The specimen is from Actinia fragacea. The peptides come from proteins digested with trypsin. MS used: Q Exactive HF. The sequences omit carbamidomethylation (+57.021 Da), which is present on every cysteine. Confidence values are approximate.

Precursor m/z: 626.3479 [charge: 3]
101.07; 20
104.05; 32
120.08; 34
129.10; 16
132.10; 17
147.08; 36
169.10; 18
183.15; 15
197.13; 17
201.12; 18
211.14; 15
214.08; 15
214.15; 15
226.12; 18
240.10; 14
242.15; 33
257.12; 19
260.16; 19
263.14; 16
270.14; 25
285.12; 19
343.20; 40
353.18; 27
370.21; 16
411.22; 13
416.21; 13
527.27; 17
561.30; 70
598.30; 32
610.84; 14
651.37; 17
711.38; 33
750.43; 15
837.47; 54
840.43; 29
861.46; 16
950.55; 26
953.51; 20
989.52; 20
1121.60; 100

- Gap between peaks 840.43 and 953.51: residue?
  A residue mass of 113.08, that of leucine or isoleucine (L/I), matches the observed gap of 113.08.

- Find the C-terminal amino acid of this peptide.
  Arginine (R).

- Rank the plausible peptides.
  SSIQQIVPALELANTHR
Conf.: 99%

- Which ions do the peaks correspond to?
  - Imm-Q, 101.07
- a2, 147.08
- int PA, 169.10
- int VP, 197.13
- int SI, 201.12
- int IQ-CO, 214.15
- int IQ, 242.15
- int QQ, 257.12
- a3, 260.16
- b3-H2O, 270.14
- int IQQ, 370.21
- int PALE, 411.22
- b4, 416.21
- y4, 527.27
- y10²⁺, 561.30
- y5, 598.30
- y11²⁺, 610.84
- y6, 711.38
- y7, 840.43
- y8, 953.51
- y10, 1121.60

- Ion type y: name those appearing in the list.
  y4, y5, y6, y7, y8, y10 and y11.

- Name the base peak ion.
  Identity of m/z 1121.60: y10 - the last 10 residues (PALELANTHR), charge 1+.

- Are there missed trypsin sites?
  No, none.

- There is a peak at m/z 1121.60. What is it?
  The ion observed at m/z 1121.60 is y10. It represents the last 10 residues (PALELANTHR), charge 1+.